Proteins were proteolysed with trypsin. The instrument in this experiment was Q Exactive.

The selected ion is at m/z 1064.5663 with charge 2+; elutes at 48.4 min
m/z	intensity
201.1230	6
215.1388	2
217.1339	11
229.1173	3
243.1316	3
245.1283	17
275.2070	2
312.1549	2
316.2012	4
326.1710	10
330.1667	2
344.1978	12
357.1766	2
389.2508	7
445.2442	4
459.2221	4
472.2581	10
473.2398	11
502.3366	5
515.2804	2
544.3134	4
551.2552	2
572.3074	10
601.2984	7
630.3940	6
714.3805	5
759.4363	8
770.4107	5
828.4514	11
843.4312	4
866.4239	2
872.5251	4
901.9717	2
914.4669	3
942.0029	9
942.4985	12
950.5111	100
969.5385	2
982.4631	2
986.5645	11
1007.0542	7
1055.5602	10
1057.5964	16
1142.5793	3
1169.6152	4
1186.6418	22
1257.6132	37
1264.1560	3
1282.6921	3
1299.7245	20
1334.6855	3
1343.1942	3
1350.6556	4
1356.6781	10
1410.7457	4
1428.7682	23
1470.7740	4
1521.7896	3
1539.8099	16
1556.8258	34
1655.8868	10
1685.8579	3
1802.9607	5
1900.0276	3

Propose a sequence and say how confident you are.
DLPFVQELEANIEQLNKK, probability 99%

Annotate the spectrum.
y2 at 275.21, y3 at 389.25, y4 at 502.34, y5 at 630.39, y6 at 759.44, y7 at 872.53, y8 at 986.56, y9 at 1057.60, y10 at 1186.64, y11 at 1299.72, y12 at 1428.77, y13 at 1556.83, y14 at 1655.89, y14²⁺ at 828.45, y15 at 1802.96, y16 at 1900.03, y16²⁺ at 950.51, y17²⁺ at 1007.05, b2 at 229.12, b3 at 326.17, b4 at 473.24, b5 at 572.31, b8 at 942.50, b10 at 1142.58, y8-NH3 at 969.54, y10-NH3 at 1169.62, y11-NH3 at 1282.69, y12-H2O at 1410.75, y13-NH3 at 1539.81, y13-NH3²⁺ at 770.41, y16-NH3²⁺ at 942.00, a2 at 201.12, a4 at 445.24, a5 at 544.31, precursor-H2O²⁺ at 1055.56, internal EL-CO at 215.14, internal PF-CO at 217.13, internal EL at 243.13, internal PF at 245.13, internal PFV at 344.20, internal VQE at 357.18, internal PFVQ at 472.26, internal PFVQE at 601.30, internal PFVQEL at 714.38

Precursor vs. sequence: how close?
m/z calculated: 1064.5679. Resulting error: -1.5 ppm.

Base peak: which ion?
mz=950.5111; ion=y16²⁺; description=the last 16 residues (PFVQELEANIEQLNKK), charge 2+